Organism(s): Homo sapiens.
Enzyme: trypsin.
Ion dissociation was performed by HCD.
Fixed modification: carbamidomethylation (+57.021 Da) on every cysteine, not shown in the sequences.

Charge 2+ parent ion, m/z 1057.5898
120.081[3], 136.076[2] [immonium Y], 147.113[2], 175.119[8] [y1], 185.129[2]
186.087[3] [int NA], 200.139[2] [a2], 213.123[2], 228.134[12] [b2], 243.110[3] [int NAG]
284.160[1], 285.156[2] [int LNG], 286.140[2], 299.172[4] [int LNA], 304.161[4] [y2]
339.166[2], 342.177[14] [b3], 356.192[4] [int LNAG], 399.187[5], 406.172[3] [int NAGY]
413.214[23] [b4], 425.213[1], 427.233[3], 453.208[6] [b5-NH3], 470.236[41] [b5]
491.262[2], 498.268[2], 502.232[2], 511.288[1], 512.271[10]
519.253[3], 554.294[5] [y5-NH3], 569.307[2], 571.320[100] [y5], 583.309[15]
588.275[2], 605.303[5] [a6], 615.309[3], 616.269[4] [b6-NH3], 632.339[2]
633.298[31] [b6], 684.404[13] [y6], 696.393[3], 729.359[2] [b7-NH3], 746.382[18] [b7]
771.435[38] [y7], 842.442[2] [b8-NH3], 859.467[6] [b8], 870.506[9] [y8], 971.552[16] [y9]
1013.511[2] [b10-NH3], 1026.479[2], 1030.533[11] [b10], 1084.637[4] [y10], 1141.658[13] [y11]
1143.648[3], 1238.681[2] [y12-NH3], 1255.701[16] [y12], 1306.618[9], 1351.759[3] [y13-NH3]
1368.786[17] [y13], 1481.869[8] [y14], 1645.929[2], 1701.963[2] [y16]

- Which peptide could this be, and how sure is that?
  [+43.0058]-ALNAGYILNGLTVSIPGLER
Confidence: 99%

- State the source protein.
  Coatomer subunit gamma-1 (COPG1, Q9Y678), residues 541 to 560.

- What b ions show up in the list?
  b2, b3, b4, b5, b6, b7, b8 and b10.

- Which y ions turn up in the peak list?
  y1, y2, y5, y6, y7, y8, y9, y10, y11, y12, y13, y14 and y16.